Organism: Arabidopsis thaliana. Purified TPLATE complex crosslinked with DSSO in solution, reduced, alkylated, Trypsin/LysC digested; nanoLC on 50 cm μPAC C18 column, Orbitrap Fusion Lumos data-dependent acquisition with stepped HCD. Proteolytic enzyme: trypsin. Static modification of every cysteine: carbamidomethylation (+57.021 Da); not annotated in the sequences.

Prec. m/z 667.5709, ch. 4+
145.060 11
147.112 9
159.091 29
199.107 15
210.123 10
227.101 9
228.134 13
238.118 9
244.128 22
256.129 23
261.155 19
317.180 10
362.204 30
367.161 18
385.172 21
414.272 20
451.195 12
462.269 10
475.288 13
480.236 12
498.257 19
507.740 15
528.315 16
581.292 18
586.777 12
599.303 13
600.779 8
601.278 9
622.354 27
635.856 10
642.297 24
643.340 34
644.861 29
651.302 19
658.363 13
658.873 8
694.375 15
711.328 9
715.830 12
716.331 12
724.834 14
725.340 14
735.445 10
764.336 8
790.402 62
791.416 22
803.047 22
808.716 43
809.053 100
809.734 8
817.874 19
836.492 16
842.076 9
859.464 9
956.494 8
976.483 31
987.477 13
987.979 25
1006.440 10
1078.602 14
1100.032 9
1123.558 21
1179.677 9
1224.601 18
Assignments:
y1: 147.11
y4: 414.27
y5: 528.32
y6: 643.34
y7: 790.40
y8: 976.48
y9: 1123.56
y10: 1224.60
y16++: 987.48
y20+++: 808.72
b2: 145.06
b3: 244.13
y8-NH3++: 480.24
internal PESH: 451.20
immonium W: 159.09
y20+++ 13C: 809.05
y16++ 13C: 987.98
Sequences that fit:
  SGVPESHPLEHSWTFWFDNPAVK (99%)
Molecular formula: C125H171N31O35
Intensity explained: 42%
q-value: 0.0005
Observed mass: 2666.254 Da